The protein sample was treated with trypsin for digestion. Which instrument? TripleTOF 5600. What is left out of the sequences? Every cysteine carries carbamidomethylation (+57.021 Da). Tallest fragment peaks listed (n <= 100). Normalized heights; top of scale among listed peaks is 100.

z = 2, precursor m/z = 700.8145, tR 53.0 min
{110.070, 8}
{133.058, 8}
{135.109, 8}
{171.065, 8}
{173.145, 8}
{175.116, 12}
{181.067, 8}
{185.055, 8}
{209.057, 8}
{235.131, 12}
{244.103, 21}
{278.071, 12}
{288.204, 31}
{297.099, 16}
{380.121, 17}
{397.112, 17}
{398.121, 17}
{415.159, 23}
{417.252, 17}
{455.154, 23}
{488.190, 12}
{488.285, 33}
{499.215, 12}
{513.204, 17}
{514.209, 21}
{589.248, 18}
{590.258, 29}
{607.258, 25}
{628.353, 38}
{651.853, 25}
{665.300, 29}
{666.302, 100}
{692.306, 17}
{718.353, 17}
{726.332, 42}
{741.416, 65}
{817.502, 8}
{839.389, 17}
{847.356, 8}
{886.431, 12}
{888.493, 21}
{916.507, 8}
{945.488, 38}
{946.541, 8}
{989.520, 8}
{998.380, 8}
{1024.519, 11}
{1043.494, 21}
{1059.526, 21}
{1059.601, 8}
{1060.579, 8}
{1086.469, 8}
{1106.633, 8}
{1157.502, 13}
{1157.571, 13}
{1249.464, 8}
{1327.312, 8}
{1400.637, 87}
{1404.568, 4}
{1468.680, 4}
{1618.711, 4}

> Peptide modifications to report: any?
Yes, modified as follows: phosphorylation on S7.

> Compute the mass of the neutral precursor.
Mass (neutral) 1399.614 Da, computed as (m/z − 1.00728) × 2.

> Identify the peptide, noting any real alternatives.
DQNGFIS(ph)AAELR [0.99]

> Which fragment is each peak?
175.116 -> y(1), 288.204 -> y(2), 417.252 -> y(3), 488.285 -> y(4), 726.332 -> y(6), 839.389 -> y(7), 1043.494 -> y(9), 415.159 -> b(4), 628.353 -> y(6)-H3PO4, 741.416 -> y(7)-H3PO4, 888.493 -> y(8)-H3PO4, 692.306 -> parent-NH3++

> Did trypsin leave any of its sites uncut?
Zero.

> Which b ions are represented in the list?
b4.

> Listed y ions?
y1, y2, y3, y4, y6, y7 and y9.